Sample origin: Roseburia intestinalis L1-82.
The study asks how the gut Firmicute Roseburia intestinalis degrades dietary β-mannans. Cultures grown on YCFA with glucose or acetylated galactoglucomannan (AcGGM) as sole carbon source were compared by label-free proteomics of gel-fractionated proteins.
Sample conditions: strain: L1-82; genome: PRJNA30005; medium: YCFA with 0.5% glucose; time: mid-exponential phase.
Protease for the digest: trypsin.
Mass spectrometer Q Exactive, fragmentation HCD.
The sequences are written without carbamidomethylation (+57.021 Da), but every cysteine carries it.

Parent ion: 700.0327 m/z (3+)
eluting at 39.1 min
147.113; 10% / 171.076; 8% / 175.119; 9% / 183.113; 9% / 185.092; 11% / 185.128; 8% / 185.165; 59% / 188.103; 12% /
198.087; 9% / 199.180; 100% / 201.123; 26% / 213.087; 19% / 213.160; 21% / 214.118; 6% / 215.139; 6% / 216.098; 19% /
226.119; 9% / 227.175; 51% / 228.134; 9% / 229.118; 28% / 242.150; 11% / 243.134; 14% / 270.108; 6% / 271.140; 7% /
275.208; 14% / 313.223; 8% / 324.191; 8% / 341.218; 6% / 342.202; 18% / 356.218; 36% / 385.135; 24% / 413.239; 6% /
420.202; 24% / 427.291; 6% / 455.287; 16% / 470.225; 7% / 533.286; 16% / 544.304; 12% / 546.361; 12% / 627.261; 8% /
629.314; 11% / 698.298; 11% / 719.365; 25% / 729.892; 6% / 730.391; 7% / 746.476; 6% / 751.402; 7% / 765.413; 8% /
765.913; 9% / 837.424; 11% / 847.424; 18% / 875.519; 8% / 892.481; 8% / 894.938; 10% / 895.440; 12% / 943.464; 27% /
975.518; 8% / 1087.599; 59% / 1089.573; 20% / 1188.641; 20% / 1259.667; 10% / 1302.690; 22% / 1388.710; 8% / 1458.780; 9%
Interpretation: VLPDGDLEAVNKQWIGGMR
Est. probability: 99%
Runners-up: none
Mods: none | Molecular formula: C92H148N26O28S | Monoisotopic mass: 2097.0677 Da | Matched intensity: 32% | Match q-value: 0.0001 | From protein: 6-phosphogluconolactonase (pgl_2, C7GD36) | Taxon: Roseburia intestinalis
Fragment annotation:
147.113; 10% unassigned / 171.076; 8% unassigned / 175.119; 9% y1 / 183.113; 9% unassigned / 185.092; 11% unassigned / 185.128; 8% unassigned / 185.165; 59% a2 / 188.103; 12% unassigned /
198.087; 9% unassigned / 199.180; 100% unassigned / 201.123; 26% unassigned / 213.087; 19% unassigned / 213.160; 21% b2 / 214.118; 6% unassigned / 215.139; 6% unassigned / 216.098; 19% unassigned /
226.119; 9% unassigned / 227.175; 51% unassigned / 228.134; 9% internal IGG / 229.118; 28% unassigned / 242.150; 11% unassigned / 243.134; 14% unassigned / 270.108; 6% internal PDG / 271.140; 7% unassigned /
275.208; 14% unassigned / 313.223; 8% unassigned / 324.191; 8% unassigned / 341.218; 6% unassigned / 342.202; 18% unassigned / 356.218; 36% unassigned / 385.135; 24% internal PDGD / 413.239; 6% internal LEAV /
420.202; 24% y4 / 427.291; 6% unassigned / 455.287; 16% unassigned / 470.225; 7% unassigned / 533.286; 16% y5 / 544.304; 12% unassigned / 546.361; 12% unassigned / 627.261; 8% internal PDGDLE /
629.314; 11% y17+++ / 698.298; 11% unassigned / 719.365; 25% y6 / 729.892; 6% unassigned / 730.391; 7% unassigned / 746.476; 6% unassigned / 751.402; 7% y13++ / 765.413; 8% unassigned /
765.913; 9% unassigned / 837.424; 11% y15++ / 847.424; 18% y7 / 875.519; 8% unassigned / 892.481; 8% unassigned / 894.938; 10% y16++ / 895.440; 12% y16++ 13C / 943.464; 27% y17++ /
975.518; 8% y8 / 1087.599; 59% unassigned / 1089.573; 20% unassigned / 1188.641; 20% unassigned / 1259.667; 10% y11 / 1302.690; 22% unassigned / 1388.710; 8% y12 / 1458.780; 9% unassigned
Apparently also in the isolation window: LIEVIAGVNTPDETVSAIKK [z=3] - y1 = 147.113, b2 = 227.175, y2 = 275.208, b3 = 356.218, b4 = 455.287, y5 = 546.361, y7 = 746.476, y8 = 875.519, y10 = 1087.599, y11 = 1188.641, y12 = 1302.690, y14 = 1458.780